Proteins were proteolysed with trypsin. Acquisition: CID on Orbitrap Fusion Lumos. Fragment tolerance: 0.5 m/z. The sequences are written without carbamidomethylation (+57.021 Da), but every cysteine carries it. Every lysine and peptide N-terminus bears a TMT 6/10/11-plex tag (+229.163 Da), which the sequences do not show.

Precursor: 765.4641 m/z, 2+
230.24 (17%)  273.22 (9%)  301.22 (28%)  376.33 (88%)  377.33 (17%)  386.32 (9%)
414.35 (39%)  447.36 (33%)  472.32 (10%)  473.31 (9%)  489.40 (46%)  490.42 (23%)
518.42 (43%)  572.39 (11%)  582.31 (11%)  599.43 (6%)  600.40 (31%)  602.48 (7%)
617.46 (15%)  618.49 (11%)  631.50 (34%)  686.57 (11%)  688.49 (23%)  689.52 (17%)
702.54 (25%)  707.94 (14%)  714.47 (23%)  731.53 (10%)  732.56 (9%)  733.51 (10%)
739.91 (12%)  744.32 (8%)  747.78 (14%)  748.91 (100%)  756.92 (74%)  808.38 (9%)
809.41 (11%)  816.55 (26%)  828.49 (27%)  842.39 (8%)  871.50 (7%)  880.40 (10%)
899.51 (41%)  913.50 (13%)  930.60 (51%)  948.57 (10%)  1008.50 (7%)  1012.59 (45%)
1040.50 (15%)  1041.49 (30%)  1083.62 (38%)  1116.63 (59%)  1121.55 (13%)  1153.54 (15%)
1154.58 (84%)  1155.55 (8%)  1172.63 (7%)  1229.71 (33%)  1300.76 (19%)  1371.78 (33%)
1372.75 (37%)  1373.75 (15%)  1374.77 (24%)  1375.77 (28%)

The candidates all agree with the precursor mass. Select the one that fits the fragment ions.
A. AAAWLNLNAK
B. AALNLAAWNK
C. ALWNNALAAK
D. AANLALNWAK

(C)

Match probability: 0.99
Assignments: 376.33 = y1, 1154.58 = b9, 756.92 = parent-H2O^2, 1116.63 = y8, 930.60 = y7, 1012.59 = b7, 518.42 = y3, 899.51 = b6, 414.35 = b2, 1083.62 = b8, 631.50 = y4, 447.36 = y2, 1229.71 = y9, 600.40 = b3, 301.22 = b1, 828.49 = b5, 816.55 = y6, 702.54 = y5, 714.47 = b4, 377.33 = y1 isotope, 572.39 = a3, 582.31 = b3-H2O, 386.32 = a2, 273.22 = a1, 1155.55 = b9 isotope, 871.50 = a6